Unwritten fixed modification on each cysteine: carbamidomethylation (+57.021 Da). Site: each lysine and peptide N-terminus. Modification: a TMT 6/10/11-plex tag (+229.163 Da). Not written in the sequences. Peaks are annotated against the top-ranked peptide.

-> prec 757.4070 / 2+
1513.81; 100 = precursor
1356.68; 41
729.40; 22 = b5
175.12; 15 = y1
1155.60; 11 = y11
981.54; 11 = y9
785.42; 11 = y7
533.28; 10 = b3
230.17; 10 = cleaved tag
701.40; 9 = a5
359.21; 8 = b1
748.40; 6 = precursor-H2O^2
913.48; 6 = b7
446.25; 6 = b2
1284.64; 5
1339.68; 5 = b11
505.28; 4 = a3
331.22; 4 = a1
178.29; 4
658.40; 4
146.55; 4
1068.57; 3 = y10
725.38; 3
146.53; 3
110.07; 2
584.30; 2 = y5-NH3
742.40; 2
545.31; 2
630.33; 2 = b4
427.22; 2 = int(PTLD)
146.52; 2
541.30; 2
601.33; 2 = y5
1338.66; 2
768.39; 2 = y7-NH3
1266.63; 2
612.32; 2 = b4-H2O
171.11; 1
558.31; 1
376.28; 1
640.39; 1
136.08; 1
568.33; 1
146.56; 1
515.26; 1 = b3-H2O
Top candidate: ESSPVPSPTLDR, 99%
PTMs: only the fixed ones; Chemical formula: C62[13C]4H109N16[15N]O23; Monoisotopic mass: 1512.7987 Da; Mass error: +0.5 ppm; Measured neutral mass: 1512.799 Da; Order taken from the database: P6-S7, P8-D11

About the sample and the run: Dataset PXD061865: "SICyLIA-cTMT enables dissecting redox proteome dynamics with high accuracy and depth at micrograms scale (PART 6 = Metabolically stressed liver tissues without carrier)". Species sampled: Mus musculus. Sample details: strain: C57BL/6J background; material: liver; tmt channels: wild type and ob/ob mouse livers. The proteins were cleaved with trypsin. MS used: Orbitrap Fusion Lumos. These are deconvoluted peaks, so an ion of higher charge, the precursor included, can appear at its 1+ m/z.